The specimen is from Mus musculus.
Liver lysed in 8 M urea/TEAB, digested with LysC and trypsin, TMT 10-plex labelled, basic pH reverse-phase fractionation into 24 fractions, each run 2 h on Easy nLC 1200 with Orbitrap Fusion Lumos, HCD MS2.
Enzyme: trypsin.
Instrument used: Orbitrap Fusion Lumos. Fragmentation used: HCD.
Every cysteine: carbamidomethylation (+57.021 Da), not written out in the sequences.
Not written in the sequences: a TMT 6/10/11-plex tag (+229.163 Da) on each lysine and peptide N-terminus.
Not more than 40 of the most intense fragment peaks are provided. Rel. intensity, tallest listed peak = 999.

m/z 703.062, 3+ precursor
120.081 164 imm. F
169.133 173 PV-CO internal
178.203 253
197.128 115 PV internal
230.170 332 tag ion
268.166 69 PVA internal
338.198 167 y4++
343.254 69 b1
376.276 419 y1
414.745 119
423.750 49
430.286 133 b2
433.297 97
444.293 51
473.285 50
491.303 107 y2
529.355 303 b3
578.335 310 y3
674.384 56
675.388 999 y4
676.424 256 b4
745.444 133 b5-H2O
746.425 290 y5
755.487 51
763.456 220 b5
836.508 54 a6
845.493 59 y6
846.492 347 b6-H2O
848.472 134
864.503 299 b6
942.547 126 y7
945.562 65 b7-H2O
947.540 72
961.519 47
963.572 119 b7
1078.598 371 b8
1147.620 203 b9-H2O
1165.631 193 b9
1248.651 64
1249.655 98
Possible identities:
1. LSVFSTVDSPVAPSDK | almost certain
Modifications: only the fixed ones
Molecular formula: C89[13C]8H157N19[15N]2O30
Intensity explained: 84%
Cleavages seen: 15 of 15
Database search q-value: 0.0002
Observed mass: 2106.164 Da
Order taken from the database: none